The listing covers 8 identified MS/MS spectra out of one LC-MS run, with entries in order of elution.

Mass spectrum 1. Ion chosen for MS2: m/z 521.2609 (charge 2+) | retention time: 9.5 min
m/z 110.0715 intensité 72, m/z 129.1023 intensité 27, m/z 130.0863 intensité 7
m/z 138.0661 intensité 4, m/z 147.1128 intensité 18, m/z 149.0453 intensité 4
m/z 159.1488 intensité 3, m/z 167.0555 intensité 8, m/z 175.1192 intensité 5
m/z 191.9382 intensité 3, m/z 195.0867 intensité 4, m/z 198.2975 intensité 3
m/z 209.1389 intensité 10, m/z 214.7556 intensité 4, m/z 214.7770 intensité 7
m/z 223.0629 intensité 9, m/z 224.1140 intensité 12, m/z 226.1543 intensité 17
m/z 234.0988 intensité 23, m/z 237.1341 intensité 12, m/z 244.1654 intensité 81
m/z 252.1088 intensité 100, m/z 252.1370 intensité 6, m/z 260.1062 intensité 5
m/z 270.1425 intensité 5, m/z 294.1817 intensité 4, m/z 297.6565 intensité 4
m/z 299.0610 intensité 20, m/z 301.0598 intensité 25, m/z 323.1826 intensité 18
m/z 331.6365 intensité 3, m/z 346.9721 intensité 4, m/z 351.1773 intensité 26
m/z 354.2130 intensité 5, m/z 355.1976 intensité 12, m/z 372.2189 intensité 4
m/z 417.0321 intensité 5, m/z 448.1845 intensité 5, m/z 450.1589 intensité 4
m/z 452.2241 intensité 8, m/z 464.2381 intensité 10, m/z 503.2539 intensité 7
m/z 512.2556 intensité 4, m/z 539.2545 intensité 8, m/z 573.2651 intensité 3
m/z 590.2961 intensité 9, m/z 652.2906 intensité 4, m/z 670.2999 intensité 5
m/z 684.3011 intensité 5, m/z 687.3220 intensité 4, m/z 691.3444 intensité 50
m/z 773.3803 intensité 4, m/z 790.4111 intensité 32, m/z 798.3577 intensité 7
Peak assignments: 147.11: y1; 244.17: y2; 590.30: y5; 691.34: y6; 790.41: y7; 464.24: y8²⁺; 252.11: b3; 351.18: b4; 452.22: b5; 539.25: b6; 670.30: b7; 798.36: b8; 129.10: y1-H2O; 130.09: y1-NH3; 226.15: y2-H2O; 354.21: y3-H2O; 355.20: y3-NH3; 573.27: y5-NH3; 773.38: y7-NH3; 234.10: b3-H2O; 652.29: b7-H2O; 224.11: a3; 323.18: a4; 512.26: p-H2O²⁺; 195.09: int GH; 209.14: int HV-CO; 237.13: int HV; 260.11: int MQ; 448.18: int TSMQ; 110.07: Imm-H
Sequences that fit:
1. GGHVTSMQPK (99%)

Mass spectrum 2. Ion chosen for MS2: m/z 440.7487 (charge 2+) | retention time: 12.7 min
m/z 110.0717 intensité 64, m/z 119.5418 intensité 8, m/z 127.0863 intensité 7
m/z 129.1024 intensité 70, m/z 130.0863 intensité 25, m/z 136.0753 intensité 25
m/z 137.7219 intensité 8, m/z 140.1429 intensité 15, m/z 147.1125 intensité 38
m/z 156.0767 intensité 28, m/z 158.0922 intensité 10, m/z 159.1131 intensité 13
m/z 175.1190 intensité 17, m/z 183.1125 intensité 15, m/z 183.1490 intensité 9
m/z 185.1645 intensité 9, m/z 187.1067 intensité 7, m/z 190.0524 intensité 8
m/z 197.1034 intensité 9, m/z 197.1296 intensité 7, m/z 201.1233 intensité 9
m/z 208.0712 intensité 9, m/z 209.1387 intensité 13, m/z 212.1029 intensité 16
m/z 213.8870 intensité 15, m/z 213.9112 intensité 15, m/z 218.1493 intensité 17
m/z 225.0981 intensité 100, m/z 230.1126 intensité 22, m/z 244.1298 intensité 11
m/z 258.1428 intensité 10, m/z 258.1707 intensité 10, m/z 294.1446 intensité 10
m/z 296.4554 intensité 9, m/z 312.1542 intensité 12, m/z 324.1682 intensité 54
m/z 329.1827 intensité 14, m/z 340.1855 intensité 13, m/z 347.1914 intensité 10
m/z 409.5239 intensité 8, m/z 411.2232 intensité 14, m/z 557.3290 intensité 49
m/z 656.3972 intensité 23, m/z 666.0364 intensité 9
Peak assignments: 147.11: y1; 218.15: y2; 347.19: y3; 557.33: y5; 656.40: y6; 225.10: b2; 324.17: b3; 129.10: y1-H2O; 130.09: y1-NH3; 201.12: y2-NH3; 329.18: y3-H2O; 197.10: a2; 197.13: int VP; 340.19: int PIE; 411.22: int PIEA; 110.07: Imm-H
Sequences that fit:
1. SHVPIEAK (99%)

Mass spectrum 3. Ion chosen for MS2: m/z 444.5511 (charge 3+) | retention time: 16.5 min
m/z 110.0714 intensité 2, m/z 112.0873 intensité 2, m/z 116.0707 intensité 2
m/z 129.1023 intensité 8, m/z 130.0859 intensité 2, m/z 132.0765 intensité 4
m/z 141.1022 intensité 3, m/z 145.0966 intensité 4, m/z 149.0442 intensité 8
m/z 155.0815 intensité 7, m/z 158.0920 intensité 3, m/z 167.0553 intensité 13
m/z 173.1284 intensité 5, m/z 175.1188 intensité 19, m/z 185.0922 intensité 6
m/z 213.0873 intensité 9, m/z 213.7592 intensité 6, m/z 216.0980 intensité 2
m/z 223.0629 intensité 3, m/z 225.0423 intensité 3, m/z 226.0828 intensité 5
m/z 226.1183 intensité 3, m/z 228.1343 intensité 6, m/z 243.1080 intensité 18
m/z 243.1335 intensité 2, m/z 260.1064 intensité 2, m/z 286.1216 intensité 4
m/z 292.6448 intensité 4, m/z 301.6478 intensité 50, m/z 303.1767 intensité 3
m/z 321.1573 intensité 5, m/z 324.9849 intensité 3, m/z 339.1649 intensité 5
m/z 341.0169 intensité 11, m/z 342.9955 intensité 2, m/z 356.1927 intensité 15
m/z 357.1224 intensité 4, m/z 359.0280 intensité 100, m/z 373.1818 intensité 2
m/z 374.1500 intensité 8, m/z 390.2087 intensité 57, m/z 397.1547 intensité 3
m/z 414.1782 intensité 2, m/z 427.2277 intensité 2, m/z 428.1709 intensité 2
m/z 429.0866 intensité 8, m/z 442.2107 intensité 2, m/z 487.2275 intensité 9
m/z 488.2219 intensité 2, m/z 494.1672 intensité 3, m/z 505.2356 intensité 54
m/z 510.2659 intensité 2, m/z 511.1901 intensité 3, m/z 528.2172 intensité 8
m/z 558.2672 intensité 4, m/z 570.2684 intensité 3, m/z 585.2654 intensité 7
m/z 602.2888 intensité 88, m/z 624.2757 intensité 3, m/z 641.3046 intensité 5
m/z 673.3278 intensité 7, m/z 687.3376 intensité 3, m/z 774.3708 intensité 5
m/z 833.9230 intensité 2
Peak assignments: 175.12: y1; 303.18: y2; 390.21: y3; 505.24: y4; 602.29: y5; 301.65: y5²⁺; 673.33: y6; 774.37: y7; 228.13: b2; 356.19: b3; 487.23: b4; 558.27: b5; 158.09: y1-NH3; 373.18: y3-NH3; 585.27: y5-NH3; 292.64: y5-H2O²⁺; 339.16: b3-NH3; 641.30: b6-H2O; 185.09: int PD-CO; 213.09: int PD; 216.10: int SQ; 243.11: int NQ; 260.11: int QM; 374.15: int NQM; 112.09: Imm-R-NH3
Sequences that fit:
1. INQMATAPDSQR (99%)

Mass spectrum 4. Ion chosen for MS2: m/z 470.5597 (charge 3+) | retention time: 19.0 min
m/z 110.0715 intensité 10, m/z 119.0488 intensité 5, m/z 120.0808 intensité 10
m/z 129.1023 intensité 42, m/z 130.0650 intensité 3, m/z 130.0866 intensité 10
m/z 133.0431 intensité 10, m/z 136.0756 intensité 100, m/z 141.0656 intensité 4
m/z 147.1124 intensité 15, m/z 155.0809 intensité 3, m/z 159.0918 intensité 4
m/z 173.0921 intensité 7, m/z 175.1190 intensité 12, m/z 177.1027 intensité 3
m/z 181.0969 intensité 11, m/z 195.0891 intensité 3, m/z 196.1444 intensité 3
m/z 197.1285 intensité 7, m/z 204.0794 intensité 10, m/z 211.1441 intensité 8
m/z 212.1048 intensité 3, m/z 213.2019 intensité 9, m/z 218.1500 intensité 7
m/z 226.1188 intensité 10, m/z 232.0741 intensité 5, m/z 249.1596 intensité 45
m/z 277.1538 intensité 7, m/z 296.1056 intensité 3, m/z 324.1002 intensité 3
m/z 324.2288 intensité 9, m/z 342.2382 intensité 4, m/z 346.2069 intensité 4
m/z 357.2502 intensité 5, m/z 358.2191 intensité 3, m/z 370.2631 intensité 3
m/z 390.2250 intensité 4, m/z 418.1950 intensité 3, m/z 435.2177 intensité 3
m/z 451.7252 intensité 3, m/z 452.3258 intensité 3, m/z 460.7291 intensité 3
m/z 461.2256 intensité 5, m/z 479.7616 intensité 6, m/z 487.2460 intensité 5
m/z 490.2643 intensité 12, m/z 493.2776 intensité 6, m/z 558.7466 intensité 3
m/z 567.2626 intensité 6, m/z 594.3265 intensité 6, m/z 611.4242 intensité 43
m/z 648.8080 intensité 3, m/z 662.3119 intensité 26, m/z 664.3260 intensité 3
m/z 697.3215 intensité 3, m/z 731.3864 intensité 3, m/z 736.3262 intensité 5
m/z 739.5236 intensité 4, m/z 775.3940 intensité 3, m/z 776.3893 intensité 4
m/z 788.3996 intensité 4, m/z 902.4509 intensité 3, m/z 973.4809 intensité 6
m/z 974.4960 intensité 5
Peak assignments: 147.11: y1; 218.15: y2; 346.21: y3; 493.28: y4; 594.33: y5; 731.39: y6; 788.40: y7; 902.45: y8; 451.73: y8²⁺; 973.48: y9; 487.25: y9²⁺; 567.26: y10²⁺; 277.15: b2; 129.10: y1-H2O; 130.09: y1-NH3; 558.75: y10-NH3²⁺; 249.16: a2; 195.09: int GH; 204.08: int C[+57.0215]A-CO; 232.07: int C[+57.0215]A; 296.11: int YC[+57.0215]-CO; 324.10: int YC[+57.0215]; 110.07: Imm-H; 120.08: Imm-F; 133.04: Imm-C(cam); 136.08: Imm-Y
Sequences that fit:
1. LYC[+57.0215]ANGHTFQAK (99%)

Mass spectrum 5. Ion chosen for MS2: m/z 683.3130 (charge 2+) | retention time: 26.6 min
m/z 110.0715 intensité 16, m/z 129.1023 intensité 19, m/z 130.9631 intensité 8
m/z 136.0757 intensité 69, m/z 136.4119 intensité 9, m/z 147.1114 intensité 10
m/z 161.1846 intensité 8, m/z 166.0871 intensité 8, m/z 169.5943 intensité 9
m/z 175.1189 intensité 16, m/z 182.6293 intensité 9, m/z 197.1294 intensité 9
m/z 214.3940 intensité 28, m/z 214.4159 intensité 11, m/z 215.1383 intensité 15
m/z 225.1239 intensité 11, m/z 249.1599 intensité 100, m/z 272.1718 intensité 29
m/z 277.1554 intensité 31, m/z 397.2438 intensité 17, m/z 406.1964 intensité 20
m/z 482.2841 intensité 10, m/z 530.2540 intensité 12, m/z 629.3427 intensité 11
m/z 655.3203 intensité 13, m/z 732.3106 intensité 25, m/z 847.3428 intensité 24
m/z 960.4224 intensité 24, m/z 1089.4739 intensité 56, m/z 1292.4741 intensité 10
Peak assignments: 175.12: y1; 272.17: y2; 530.25: y4; 732.31: y6; 847.34: y7; 960.42: y8; 1089.47: y9; 277.16: b2; 406.20: b3; 249.16: a2; 136.08: Imm-Y
Sequences that fit:
1. YIEIDSDEEPR (99%)

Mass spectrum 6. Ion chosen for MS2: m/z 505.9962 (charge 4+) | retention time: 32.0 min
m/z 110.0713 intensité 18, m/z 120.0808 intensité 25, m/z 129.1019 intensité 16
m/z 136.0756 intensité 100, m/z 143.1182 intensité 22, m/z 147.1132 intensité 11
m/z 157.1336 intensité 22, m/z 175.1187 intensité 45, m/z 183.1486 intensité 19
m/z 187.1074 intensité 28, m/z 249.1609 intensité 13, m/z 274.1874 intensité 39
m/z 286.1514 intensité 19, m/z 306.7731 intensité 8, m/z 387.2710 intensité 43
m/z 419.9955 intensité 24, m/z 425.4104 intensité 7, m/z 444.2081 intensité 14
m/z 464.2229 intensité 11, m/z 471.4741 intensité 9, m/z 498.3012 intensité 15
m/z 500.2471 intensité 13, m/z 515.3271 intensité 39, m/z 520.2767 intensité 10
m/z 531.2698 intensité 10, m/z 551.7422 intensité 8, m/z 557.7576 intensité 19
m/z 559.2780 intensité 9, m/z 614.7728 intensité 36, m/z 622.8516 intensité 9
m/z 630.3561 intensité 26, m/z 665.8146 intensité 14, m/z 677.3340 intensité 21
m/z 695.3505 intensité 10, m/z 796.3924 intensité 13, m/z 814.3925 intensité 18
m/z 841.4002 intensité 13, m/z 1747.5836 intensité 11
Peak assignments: 175.12: y1; 274.19: y2; 387.27: y3; 515.33: y4; 630.36: y5; 286.15: b2; 677.33: b5; 814.39: b6; 500.25: b8²⁺; 557.76: b9²⁺; 614.77: b10²⁺; 498.30: y4-NH3; 796.39: b6-H2O; 110.07: Imm-H; 120.08: Imm-F; 136.08: Imm-Y
Sequences that fit:
1. REPFFHGQDNYDQLVR (99%)

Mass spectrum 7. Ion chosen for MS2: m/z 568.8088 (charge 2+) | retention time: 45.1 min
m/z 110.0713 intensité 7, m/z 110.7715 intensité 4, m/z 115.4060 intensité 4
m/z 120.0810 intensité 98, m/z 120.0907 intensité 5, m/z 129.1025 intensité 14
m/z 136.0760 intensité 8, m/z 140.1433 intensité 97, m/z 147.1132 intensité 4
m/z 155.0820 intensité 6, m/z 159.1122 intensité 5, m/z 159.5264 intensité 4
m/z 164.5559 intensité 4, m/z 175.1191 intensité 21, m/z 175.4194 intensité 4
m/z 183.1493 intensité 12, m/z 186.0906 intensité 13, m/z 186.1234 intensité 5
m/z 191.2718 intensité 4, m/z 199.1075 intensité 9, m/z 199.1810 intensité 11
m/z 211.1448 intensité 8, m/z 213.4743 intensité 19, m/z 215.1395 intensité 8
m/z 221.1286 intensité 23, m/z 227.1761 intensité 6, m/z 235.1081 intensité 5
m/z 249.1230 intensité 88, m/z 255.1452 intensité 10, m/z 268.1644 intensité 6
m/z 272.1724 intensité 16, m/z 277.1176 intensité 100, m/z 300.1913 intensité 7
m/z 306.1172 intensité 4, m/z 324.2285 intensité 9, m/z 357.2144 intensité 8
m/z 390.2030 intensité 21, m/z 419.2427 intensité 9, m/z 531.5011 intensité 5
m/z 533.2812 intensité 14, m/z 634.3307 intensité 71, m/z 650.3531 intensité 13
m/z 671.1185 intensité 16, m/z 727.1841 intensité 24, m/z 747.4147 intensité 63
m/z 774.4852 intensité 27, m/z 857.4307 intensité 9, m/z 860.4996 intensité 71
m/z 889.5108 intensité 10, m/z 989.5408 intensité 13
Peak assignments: 175.12: y1; 272.17: y2; 419.24: y3; 533.28: y4; 634.33: y5; 747.41: y6; 860.50: y7; 989.54: y8; 277.12: b2; 390.20: b3; 255.15: y2-NH3; 249.12: a2; 199.18: int LL-CO; 215.14: int LT; 227.18: int LL; 120.08: Imm-F
Sequences that fit:
1. FELLTNFPR (99%)

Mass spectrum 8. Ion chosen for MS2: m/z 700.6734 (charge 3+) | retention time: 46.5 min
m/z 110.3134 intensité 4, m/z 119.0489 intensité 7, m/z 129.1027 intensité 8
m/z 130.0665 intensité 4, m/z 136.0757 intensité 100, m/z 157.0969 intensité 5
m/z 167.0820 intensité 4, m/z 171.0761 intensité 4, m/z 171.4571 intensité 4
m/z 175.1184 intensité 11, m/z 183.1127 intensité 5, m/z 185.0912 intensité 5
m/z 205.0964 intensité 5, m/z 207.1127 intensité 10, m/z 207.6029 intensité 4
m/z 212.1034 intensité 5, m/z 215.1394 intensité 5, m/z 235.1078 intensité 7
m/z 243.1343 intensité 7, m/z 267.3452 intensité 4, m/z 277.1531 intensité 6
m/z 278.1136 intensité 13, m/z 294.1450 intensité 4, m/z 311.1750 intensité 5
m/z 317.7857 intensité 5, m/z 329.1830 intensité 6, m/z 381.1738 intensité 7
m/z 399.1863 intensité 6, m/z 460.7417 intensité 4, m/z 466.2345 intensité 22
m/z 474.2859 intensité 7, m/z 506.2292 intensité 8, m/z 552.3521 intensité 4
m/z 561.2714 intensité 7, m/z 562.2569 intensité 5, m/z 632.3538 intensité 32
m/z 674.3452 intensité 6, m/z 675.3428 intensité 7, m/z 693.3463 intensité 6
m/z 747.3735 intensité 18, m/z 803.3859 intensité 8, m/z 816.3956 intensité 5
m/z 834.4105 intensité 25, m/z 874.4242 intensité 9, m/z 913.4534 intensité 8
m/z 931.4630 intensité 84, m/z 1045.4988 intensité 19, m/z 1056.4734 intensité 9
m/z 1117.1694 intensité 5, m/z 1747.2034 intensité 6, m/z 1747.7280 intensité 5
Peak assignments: 175.12: y1; 474.29: y3; 632.35: y5; 747.37: y6; 834.41: y7; 931.46: y8; 466.23: y8²⁺; 1045.50: y9; 329.18: b3; 816.40: y7-H2O; 913.45: y8-H2O; 311.18: b3-H2O; 399.19: b4-NH3; 561.27: b5-H2O; 562.26: b5-NH3; 674.35: b6-H2O; 675.34: b6-NH3; 803.39: b7-H2O; 874.42: b8-H2O; 157.10: int PS-CO; 167.08: int PS-H2O; 185.09: int PS; 207.11: int AY-CO; 212.10: int NP; 215.14: int LE-CO; 235.11: int AY; 243.13: int LE; 277.15: int YL; 278.11: int YN; 136.08: Imm-Y
Sequences that fit:
1. QSLSYLEAYNPSDGTWLR (90%)

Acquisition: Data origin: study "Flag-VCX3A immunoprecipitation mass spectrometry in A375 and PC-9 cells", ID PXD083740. The origin of the sample is Homo sapiens. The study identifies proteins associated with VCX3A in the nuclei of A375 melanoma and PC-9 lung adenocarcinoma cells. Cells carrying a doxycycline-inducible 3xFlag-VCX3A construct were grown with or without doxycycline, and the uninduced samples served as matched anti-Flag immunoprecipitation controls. Sample conditions: material: nuclear extract; genotype: doxycycline-inducible 3xFlag-VCX3A; extract: anti-Flag immunoprecipitate. The digesting enzyme was trypsin. These are HCD spectra acquired on Q Exactive HF.